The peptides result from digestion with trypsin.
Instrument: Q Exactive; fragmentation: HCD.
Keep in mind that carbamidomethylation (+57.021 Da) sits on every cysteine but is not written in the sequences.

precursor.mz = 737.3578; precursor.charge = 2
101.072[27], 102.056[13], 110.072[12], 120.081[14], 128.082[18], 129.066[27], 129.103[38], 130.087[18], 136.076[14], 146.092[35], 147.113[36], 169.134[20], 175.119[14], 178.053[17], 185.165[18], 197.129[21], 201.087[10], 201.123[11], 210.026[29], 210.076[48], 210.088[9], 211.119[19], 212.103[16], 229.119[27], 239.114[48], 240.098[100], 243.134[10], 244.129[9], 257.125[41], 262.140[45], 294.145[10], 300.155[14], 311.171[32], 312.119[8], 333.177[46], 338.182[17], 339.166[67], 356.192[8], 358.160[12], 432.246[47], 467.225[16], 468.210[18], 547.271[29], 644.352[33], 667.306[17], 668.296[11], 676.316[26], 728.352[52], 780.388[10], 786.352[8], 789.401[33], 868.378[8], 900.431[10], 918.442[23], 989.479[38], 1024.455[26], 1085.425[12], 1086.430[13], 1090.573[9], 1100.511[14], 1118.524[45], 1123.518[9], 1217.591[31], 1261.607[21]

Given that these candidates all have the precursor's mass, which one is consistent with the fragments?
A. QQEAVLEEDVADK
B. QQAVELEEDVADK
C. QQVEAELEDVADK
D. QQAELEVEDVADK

Best fit: C

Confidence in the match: high
Marked peaks: 101.072 a1, 102.056 imm(E), 129.103 y1-H2O, 130.087 y1-NH3, 147.113 y1, 201.087 EA internal, 201.123 VE-CO internal, 229.119 VE internal, 239.114 b2-H2O, 240.098 b2-NH3, 243.134 EL internal, 244.129 y2-H2O, 257.125 b2, 262.140 y2, 300.155 VEA internal, 333.177 y3, 338.182 b3-H2O, 339.166 b3-NH3, 356.192 b3, 358.160 LED internal, 432.246 y4, 467.225 b4-H2O, 468.210 b4-NH3, 547.271 y5, 667.306 b6-H2O, 668.296 b6-NH3, 676.316 y6, 728.352 precursor-H2O²⁺, 780.388 b7-H2O, 789.401 y7, 900.431 y8-H2O, 918.442 y8, 989.479 y9, 1024.455 b9-H2O, 1100.511 y10-H2O, 1118.524 y10, 1123.518 b10-H2O, 1217.591 y11